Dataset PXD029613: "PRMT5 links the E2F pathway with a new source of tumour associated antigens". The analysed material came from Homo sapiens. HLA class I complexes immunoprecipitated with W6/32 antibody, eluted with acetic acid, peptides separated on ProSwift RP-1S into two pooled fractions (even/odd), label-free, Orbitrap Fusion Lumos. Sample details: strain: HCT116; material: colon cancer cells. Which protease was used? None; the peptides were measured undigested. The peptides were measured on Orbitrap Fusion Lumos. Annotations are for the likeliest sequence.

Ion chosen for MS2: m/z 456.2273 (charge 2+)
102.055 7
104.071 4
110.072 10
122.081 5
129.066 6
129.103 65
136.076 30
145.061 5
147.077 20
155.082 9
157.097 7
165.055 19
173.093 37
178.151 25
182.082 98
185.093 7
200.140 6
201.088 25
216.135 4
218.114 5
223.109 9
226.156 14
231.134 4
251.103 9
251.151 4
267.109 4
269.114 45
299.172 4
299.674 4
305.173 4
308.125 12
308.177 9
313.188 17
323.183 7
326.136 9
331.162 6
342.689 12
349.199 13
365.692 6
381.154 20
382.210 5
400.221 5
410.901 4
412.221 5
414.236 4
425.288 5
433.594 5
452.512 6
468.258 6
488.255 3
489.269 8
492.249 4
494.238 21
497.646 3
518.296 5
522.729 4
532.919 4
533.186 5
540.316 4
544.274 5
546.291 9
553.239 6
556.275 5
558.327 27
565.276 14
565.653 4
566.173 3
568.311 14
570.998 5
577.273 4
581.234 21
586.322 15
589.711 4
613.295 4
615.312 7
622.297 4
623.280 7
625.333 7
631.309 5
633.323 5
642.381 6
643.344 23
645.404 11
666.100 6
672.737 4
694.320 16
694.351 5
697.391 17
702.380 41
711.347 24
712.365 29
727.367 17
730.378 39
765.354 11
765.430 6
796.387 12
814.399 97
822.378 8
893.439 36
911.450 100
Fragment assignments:
y1 +Y	182.082
y2 +S	269.114
y3 +G	326.136
y7	727.367
y8 +S	814.399
b2 +PS	185.093
b3 +K	313.188
b4 +S	400.221
b6 +SV	586.322
b7 +G	643.344
b8 +S	730.378
b8++	365.692
y2-H2O	251.103
y3-H2O	308.125
y8-H2O	796.387
b4-H2O	382.210
b6-H2O	568.311
b7-H2O	625.333
b8-H2O	712.365
a2	157.097
a6	558.327
a8	702.380
p	911.450
int SSVG	331.162
imm(Y)	136.076
Peptide call: PSKSSVGSY
Reliability: very strong, 99%
Modifications: none | Elemental formula: C39H62N10O15 | Monoisotopic mass: 910.4396 Da | From protein: Lysosomal phospholipase A and acyltransferase (PLA2G15, Q8NCC3) | Position in protein: 129-137 | Organism: Homo sapiens | Order not shown by the fragments: S5-V6